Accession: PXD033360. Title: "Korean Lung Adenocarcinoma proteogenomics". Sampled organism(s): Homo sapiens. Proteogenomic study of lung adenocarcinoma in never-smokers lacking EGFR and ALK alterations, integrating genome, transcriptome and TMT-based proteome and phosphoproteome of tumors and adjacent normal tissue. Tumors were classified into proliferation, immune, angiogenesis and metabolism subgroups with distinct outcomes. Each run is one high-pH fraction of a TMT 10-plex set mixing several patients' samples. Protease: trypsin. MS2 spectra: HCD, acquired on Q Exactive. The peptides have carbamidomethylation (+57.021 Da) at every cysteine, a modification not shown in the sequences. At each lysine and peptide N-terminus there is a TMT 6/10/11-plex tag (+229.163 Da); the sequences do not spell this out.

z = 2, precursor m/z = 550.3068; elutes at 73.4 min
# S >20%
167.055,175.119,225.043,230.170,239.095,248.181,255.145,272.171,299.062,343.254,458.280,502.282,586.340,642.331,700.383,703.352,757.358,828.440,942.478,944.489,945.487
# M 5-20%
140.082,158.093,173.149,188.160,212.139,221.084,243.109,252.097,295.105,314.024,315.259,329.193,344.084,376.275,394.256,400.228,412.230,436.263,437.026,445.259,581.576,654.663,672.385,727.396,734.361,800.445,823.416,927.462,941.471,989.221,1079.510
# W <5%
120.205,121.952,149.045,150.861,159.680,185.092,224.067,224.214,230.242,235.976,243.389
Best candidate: LDQNQPR
Estimated confidence: 99%
Modified residues: only the fixed ones; Chemical formula: C43[13C]4H79N14[15N]O15; Error: +0.5 ppm; Intensity explained: 47%; Bonds covered: 6 of 6; Protein's organism: Homo sapiens
Interpreted peaks: 158.093 is y1-NH3, 175.119 is y1, 230.170 is cleaved tag, 255.145 is y2-NH3, 272.171 is y2, 315.259 is a1, 343.254 is b1, 400.228 is y3, 458.280 is b2, 586.340 is b3, 642.331 is y5, 672.385 is a4, 700.383 is b4, 757.358 is y6, 800.445 is a5, 828.440 is b5